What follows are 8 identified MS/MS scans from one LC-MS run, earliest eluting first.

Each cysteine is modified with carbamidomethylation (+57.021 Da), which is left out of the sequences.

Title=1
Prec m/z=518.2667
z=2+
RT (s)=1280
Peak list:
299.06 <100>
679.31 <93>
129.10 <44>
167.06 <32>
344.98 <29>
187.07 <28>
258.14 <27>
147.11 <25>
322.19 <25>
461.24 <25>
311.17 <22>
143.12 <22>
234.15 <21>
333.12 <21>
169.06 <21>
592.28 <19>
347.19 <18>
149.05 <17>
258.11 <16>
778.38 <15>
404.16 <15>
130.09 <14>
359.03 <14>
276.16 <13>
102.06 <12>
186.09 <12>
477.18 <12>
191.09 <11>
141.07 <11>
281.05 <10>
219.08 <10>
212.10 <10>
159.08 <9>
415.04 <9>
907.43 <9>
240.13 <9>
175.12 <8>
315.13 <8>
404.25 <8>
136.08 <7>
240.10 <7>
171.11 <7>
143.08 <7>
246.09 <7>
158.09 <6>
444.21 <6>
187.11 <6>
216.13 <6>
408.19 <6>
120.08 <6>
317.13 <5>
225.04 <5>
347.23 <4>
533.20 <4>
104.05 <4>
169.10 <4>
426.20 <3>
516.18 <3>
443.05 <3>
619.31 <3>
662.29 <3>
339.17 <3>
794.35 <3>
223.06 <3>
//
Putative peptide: KLQGDGDFR
ID confidence: 0.85
Also possible: MSLELNAEK with an M+1 precursor - 0.05
The evidence is split between these peptides.
Identified fragments, taking the likeliest candidate:
imm. F	120.08
y1-NH3	158.09
y1	175.12
y2	322.19
y7	794.35
y8	907.43

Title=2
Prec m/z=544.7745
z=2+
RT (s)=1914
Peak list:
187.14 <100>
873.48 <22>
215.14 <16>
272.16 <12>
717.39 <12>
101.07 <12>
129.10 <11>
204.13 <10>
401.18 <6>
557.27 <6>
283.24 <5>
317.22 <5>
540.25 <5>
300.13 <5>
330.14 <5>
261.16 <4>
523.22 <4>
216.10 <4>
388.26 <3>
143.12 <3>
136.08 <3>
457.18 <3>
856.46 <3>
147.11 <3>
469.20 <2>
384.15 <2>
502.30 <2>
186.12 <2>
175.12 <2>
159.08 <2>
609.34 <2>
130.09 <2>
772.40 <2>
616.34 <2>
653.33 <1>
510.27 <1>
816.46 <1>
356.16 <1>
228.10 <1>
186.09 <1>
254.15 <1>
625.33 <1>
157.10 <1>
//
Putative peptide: SASAYVTYAR
ID confidence: 0.90
Identified fragments:
imm. Y	136.08
b2	159.08
y1	175.12
b3-H2O	228.10
y4	510.27
y5	609.34
y6	772.40
Probable second peptide in the scan: TLGVTNNAIGK, charge 2, m/z 544.31; its peaks: y1 147.11, y2 204.13, b2 215.14, b3 272.16, y3 317.22, y4 388.26, y5 502.30, y6 616.34, y7 717.39, y8 816.46, y9 873.48

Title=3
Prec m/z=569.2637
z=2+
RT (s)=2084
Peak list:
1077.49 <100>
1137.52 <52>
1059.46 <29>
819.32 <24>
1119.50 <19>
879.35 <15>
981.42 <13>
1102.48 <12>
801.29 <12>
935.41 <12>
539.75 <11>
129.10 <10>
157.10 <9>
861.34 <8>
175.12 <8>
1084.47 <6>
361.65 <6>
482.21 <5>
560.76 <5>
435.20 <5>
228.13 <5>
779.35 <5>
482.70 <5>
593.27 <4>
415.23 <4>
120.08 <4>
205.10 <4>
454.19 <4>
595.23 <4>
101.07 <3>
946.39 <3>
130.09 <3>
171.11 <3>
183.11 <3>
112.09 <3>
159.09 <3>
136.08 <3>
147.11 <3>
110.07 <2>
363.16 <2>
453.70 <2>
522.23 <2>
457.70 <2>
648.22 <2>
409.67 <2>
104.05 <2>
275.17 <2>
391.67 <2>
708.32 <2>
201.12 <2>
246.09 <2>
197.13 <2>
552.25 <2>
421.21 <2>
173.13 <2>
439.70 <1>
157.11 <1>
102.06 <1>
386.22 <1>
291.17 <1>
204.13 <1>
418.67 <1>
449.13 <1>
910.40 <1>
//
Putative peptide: INMALCCGAK
ID confidence: 0.90
Identified fragments:
imm. M	104.05
y1-H2O	129.10
y1-NH3	130.09
y1	147.11
y2-NH3	201.12
b2	228.13
y3	275.17
y4	435.20
parent-NH3²⁺	560.76
y5	595.23
y6	708.32
y7	779.35
y8	910.40
parent	1137.52

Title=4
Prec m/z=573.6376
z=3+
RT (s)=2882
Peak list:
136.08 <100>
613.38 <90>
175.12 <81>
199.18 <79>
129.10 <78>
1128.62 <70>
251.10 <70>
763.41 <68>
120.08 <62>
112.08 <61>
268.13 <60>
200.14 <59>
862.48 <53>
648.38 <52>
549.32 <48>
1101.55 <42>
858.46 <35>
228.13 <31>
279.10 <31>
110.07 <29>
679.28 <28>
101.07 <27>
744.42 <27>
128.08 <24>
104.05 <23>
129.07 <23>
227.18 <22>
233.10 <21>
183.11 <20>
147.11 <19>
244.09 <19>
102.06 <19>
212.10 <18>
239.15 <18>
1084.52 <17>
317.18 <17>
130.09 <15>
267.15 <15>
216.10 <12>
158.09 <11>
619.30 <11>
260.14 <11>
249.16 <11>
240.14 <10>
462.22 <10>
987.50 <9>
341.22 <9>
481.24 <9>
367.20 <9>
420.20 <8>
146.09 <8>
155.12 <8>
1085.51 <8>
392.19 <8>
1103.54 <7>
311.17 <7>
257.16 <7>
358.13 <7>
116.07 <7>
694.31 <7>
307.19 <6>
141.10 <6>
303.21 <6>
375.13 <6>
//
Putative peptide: LLDYINENMPNVKR
ID confidence: 0.99
Identified fragments:
imm. E	102.06
imm. M	104.05
imm. Y	136.08
y1-NH3	158.09
y1	175.12
a2	199.18
b2	227.18
y2	303.21
y5²⁺	307.19
int PNV	311.17
int NEN	358.13
int ENM	375.13
y5	613.38
y6	744.42
y7	858.46
y8	987.50
y9-NH3	1084.52
y9	1101.55

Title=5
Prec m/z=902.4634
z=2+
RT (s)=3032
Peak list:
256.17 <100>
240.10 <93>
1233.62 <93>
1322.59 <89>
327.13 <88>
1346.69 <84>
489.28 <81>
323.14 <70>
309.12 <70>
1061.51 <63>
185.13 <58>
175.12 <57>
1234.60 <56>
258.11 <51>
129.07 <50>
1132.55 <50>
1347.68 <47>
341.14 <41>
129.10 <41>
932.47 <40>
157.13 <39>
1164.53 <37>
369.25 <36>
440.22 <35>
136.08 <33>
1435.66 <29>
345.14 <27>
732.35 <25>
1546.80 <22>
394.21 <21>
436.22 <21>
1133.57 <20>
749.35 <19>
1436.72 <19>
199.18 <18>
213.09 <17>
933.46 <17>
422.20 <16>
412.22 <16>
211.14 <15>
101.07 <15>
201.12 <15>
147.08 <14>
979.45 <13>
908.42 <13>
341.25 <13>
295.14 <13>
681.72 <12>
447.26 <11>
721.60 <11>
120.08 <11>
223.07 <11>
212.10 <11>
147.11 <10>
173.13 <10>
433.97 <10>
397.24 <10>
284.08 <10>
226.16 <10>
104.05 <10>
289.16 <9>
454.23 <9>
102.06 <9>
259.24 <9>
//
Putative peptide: EQSIITAETVQDSINR
ID confidence: 0.99
Identified fragments:
imm. Q	101.07
a1	102.06
y1	175.12
b2-H2O	240.10
b2	258.11
y2	289.16
b3-H2O	327.13
b3	345.14
b4-H2O	440.22
y4	489.28
y6	732.35
y8	932.47
y9	1061.51
y10	1132.55
y11	1233.62
y12	1346.69
y14	1546.80

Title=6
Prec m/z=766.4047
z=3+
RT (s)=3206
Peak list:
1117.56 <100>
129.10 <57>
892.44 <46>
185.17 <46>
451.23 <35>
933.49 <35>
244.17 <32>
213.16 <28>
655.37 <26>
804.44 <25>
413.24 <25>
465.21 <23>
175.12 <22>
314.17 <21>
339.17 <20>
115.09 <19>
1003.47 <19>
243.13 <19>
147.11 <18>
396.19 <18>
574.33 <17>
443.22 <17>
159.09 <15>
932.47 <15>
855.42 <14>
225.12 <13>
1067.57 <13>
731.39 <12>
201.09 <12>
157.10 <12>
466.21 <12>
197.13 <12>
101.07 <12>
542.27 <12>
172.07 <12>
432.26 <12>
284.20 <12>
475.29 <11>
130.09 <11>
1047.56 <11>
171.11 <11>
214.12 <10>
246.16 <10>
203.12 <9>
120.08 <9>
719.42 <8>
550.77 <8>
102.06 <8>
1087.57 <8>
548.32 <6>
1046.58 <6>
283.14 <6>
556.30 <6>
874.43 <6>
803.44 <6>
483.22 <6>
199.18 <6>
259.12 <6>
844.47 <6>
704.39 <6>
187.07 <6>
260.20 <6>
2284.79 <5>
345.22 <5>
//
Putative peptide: VIAEIEIQNGLPQGSGSENTIK
ID confidence: 0.90
Identified fragments:
imm. Q	101.07
imm. E	102.06
y1-H2O	129.10
y1-NH3	130.09
y1	147.11
a2	185.17
b2	213.16
y2	260.20
int PQG	283.14
b3	284.20
int IAE	314.17
b4	413.24
int AEIE	443.22
y4	475.29
y11-NH3²⁺	550.77
b6	655.37
y9-H2O	874.43
y9	892.44
y10-NH3	1003.47
b10	1067.57
y11	1117.56

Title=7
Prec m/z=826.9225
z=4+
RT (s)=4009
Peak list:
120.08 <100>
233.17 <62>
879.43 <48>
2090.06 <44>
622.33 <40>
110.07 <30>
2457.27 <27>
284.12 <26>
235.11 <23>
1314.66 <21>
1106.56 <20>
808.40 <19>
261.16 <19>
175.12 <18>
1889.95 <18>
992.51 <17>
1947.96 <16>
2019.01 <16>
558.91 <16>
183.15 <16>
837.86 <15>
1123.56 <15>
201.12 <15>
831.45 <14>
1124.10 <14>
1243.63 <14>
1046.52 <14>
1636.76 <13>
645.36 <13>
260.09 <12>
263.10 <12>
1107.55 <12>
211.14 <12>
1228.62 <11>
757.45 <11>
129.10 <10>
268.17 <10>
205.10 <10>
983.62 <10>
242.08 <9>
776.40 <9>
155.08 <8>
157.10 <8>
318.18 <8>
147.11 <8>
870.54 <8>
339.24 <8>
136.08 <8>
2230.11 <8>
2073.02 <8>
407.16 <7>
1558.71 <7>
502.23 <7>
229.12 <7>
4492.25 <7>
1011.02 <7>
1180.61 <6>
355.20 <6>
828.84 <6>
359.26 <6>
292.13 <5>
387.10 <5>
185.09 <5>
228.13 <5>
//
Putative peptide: IFGSDLESPLGVAAGPHTQLAHNIAADYVGGAR
ID confidence: 0.90
Identified fragments:
imm. H	110.07
imm. F	120.08
int GV-CO	129.10
imm. Y	136.08
int GP	155.08
int GV	157.10
y1	175.12
int PL-CO	183.15
int SP	185.09
int DL-CO	201.12
int FG	205.10
int PL	211.14
int NI	228.13
int DL	229.12
a2	233.17
int GSD-H2O	242.08
int GSD	260.09
b2	261.16
int PLG	268.17
int FGS	292.13
b3	318.18
int SPLG	355.20
int FGSD	407.16
b5-H2O	502.23
y6	622.33
y8	808.40
y9	879.43
y10	992.51
y11	1106.56
y23²⁺	1123.56
y12	1243.63
y13	1314.66
y19	1947.96
y20	2019.01
y21-NH3	2073.02
y21	2090.06

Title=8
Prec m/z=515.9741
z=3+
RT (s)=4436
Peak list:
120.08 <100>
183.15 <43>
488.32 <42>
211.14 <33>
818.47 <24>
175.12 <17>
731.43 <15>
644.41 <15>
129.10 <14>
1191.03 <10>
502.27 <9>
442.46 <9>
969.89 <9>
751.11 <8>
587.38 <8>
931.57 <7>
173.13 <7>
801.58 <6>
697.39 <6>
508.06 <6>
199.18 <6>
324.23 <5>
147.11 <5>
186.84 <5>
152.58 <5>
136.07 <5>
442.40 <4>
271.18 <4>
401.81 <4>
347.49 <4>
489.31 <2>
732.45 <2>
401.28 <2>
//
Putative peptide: SGFPIILSSGVSLLR
ID confidence: 0.99
Identified fragments:
imm. F	120.08
y1	175.12
int PI-CO	183.15
int PI	211.14
y2-NH3	271.18
y4	488.32
b5	502.27
y5	587.38
y6	644.41
y7	731.43
y8	818.47
y9	931.57

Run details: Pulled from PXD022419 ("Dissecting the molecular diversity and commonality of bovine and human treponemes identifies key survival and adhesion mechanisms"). Sample conditions: material: cell pellet. Protease used: trypsin. Instrument: Q Exactive.